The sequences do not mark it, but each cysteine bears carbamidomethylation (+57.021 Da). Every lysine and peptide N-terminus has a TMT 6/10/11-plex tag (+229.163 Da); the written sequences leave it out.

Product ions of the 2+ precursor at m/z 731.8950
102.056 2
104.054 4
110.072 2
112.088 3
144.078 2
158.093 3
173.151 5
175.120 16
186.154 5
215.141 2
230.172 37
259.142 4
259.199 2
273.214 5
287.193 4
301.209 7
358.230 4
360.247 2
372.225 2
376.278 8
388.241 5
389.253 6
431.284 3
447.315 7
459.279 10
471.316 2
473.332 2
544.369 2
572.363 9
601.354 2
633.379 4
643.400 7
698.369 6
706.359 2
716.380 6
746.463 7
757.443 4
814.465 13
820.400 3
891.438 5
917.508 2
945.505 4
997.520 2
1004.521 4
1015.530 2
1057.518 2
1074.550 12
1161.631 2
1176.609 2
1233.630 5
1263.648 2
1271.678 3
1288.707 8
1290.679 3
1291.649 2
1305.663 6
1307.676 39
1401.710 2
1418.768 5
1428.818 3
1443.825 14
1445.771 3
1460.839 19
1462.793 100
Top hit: GTAIANGMELTR
Assignment confidence: 0.99
PTMs: only the fixed ones
Theoretical neutral mass: 1461.7813 Da
Source protein: Probable cytosol aminopeptidase (pepA, Q0K7F5)
Location: 194-205
Species: Cupriavidus necator
Observed mass: 1461.775 Da
Stretches of unproven order: L10-T11
Peak annotations: imm. E 102.056, imm. M 104.054, imm. R-NH3 112.088, y1-NH3 158.093, y1 175.120, cleaved tag 230.172, y2-NH3 259.142, a1 259.199, b1 287.193, a2 360.247, y3-NH3 372.225, b2 388.241, y3 389.253, a3 431.284, b3 459.279, a4 544.369, b4 572.363, b5 643.400, y6 706.359, b6 757.443, b7 814.465, y7 820.400, y8 891.438, a8 917.508, b8 945.505, y9 1004.521, b9-NH3 1057.518, b9 1074.550, y11 1176.609, precursor 1462.793

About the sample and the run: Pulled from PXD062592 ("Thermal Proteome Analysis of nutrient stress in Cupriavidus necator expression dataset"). The sample was prepared from Cupriavidus necator H16. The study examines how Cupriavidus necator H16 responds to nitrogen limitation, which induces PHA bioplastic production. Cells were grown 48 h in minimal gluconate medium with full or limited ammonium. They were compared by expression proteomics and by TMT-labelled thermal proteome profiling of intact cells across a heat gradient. The proteins were cleaved with trypsin. Run on Q Exactive. The software merged each recognised isotope cluster into one peak at charge 1.